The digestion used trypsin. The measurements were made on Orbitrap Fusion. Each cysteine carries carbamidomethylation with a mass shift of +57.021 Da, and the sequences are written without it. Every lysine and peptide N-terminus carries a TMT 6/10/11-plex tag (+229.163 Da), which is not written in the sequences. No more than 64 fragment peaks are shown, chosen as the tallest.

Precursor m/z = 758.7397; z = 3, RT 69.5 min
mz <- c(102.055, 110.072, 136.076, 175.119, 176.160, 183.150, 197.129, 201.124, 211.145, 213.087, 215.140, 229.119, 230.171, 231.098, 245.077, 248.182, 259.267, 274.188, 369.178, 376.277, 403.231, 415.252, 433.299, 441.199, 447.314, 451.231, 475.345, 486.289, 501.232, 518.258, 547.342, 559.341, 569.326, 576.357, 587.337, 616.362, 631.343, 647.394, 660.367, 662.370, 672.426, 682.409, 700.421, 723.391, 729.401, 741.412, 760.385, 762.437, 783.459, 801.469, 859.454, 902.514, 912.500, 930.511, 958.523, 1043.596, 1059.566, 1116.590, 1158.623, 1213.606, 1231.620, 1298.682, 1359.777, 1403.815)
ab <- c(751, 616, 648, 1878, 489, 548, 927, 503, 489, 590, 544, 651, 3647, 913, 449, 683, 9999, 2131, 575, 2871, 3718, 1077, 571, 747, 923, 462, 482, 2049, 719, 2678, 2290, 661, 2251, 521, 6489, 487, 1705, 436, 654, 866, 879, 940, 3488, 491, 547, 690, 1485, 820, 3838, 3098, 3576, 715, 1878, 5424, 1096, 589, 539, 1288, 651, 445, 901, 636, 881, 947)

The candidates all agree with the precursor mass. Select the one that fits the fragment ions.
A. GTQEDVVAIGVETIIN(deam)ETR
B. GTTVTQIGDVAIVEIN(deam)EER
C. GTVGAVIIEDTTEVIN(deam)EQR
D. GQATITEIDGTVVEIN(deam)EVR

Candidate D.

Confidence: 99%
Fragment assignments:
587.337 b4+
930.511 b7+
783.459 b6-H2O+
403.231 y3+
230.171 cleaved tag
859.454 y7+
700.421 b5+
801.469 b6+
518.258 y4+
569.326 b4-H2O+
274.188 y2+
486.289 b3+
175.119 y1+
912.500 b7-H2O+
631.343 y5+
760.385 y6+
1116.590 y10+
958.523 y8+
415.252 b2+
682.409 b5-H2O+
197.129 TI-H2O internal
231.098 TE internal
1231.620 y11+
672.426 a5+
102.055 immonium E
501.232 y4-NH3+
902.514 a7+
559.341 a4+
229.119 ID internal
1158.623 b9+
1298.682 b11-H2O+
213.087 TE-H2O internal
1043.596 b8+
215.140 TI internal
1059.566 y9+
201.124 TV internal
245.077 N(deam)E internal
1213.606 y11-H2O+